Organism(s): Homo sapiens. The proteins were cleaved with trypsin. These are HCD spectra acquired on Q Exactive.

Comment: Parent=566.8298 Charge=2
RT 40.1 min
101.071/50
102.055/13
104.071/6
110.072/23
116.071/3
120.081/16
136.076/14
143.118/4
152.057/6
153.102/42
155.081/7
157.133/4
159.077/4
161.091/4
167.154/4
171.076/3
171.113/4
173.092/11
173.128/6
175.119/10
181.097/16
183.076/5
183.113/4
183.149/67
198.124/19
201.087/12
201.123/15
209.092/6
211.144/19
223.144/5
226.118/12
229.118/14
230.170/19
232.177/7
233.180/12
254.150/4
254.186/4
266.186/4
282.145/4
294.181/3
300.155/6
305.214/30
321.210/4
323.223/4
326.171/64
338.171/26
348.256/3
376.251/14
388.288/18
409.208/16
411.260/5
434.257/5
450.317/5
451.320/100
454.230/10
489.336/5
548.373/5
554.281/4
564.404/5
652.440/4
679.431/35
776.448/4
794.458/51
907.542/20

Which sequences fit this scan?
APGIDDIK[TMTpro]
P(correct): 0.98

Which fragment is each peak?
198.124 (a3), 226.118 (b3), 305.214 (intact tag), 451.320 (y1), 454.230 (b5), 564.404 (y2), 679.431 (y3), 776.448 (y4-H2O), 794.458 (y4), 907.542 (y5)

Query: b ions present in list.
b3 and b5.

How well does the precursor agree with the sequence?
The calculated m/z is 566.8303, so the error is -0.9 ppm.

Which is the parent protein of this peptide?
Serine/threonine-protein kinase WNK1 (WNK1, Q9H4A3), residues 1646 to 1653.

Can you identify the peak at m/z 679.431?
The signal at m/z 679.431 corresponds to y3, namely the last 3 residues (DIK), charge 1+.